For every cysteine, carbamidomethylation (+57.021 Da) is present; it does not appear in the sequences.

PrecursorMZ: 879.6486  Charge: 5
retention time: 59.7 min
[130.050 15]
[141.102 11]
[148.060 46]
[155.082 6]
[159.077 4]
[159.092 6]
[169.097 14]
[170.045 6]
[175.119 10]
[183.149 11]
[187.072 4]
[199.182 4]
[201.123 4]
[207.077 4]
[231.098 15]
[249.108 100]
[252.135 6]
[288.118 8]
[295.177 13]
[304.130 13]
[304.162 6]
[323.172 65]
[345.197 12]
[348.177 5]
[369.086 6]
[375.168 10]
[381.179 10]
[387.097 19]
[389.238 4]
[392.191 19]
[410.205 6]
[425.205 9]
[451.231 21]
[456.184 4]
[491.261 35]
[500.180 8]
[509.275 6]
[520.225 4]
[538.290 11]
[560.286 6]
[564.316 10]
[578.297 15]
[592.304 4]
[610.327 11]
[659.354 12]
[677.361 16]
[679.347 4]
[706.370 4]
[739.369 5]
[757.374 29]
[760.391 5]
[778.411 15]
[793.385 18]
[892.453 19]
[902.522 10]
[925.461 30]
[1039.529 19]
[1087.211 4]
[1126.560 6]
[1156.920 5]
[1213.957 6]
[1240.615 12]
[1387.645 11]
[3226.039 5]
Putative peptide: [+42.0106]-ESYSVYVYKVLKQVHPDTGISSKAMGIMNSFVNDIFER (90%)
Modified residues: acetylation on the N-terminus
Elemental formula: C198H305N49O60S2
Monoisotopic mass: 4393.1763 Da
Error: +6.9 ppm
Backbone bonds with an ion: 11 of 37
Precursor neutral mass: 4393.207 Da
Stretches of unproven order: E1-T18, G19-M28
Fragment ions:
ion	m/z
y3	451.23
y8	1039.53
y7	892.45
y6	793.39
a2	231.10
y10	1240.62
y4	564.32
y1	175.12
y9	1126.56
y2	304.16
y20(3+)	739.37
y5	679.35

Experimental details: Organism(s): Homo sapiens. The proteins underwent trypsin digestion. Tandem mass spectra were obtained by HCD.